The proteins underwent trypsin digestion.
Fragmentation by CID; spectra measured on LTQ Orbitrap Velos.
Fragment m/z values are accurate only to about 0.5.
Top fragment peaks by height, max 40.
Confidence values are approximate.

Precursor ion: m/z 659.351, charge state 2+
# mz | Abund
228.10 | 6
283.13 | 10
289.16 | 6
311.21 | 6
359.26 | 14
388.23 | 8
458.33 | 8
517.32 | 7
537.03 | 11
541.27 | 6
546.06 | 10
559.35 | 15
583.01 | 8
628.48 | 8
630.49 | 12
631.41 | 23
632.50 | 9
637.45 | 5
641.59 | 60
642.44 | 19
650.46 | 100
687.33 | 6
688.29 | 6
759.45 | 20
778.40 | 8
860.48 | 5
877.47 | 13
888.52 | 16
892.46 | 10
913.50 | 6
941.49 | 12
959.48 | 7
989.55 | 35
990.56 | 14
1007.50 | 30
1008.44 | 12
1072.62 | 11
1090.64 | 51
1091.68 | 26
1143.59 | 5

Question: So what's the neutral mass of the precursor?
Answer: By the relation M = (m/z − 1.00728) × 2, M is 1316.687 Da.

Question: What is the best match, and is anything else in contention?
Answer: NLTTEEATVLAR
Confidence: 0.99

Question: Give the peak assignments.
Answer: y3 = 359.26; y4 = 458.33; y6 = 630.49; y7 = 759.45; y8 = 888.52; y9 = 989.55; y10 = 1090.64; y10 2+ = 546.06; b6 = 688.29; b8 = 860.48; b9 = 959.48; b10 = 1072.62; b11 = 1143.59; b3-H2O = 311.21; b5-H2O = 541.27; b9-H2O = 941.49; b5 or y5 = 559.35; precursor-H2O 2+ = 650.46; y9 iso1 = 990.56; y10 iso1 = 1091.68

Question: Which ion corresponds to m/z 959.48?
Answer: Identity of m/z 959.48: b9 - the first 9 residues (NLTTEEATV), charge 1+.

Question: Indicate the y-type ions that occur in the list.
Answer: y3, y4, y6, y7, y8, y9 and y10.